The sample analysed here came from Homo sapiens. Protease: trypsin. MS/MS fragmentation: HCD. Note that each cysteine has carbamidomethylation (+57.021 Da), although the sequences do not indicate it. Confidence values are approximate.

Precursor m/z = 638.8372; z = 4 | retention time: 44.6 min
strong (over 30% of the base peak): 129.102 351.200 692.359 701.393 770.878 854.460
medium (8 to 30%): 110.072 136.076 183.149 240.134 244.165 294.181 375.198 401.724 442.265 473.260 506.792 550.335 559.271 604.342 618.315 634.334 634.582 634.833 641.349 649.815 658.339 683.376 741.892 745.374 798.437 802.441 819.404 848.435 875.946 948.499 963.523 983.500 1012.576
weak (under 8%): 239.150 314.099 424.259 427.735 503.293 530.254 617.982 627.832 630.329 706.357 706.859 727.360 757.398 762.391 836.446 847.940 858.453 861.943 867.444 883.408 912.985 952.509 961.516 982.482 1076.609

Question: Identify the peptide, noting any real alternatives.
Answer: DSEKVVSISSEHLEPITPTKNNK 0.99

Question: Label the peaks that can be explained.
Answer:
375.198: y3
503.293: y4
604.342: y5
701.393: y6
351.200: y6++
802.441: y7
401.724: y7++
1012.576: y9
506.792: y9++
847.940: y15++
559.271: b5
658.339: b6
745.374: b7
858.453: b8
649.815: b12++
706.357: b13++
770.878: b14++
819.404: b15++
875.946: b16++
617.982: b17+++
129.102: y1-H2O
314.099: b3-H2O
727.360: b7-H2O
634.334: parent-H2O++++
634.582: parent-NH3++++
110.072: imm(H)
618.315: b17+++ isotope
634.833: parent-NH3++++ isotope
706.859: b13++ isotope
848.435: y15++ isotope

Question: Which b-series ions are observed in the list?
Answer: b5, b6, b7, b8, b12, b13, b14, b15, b16 and b17.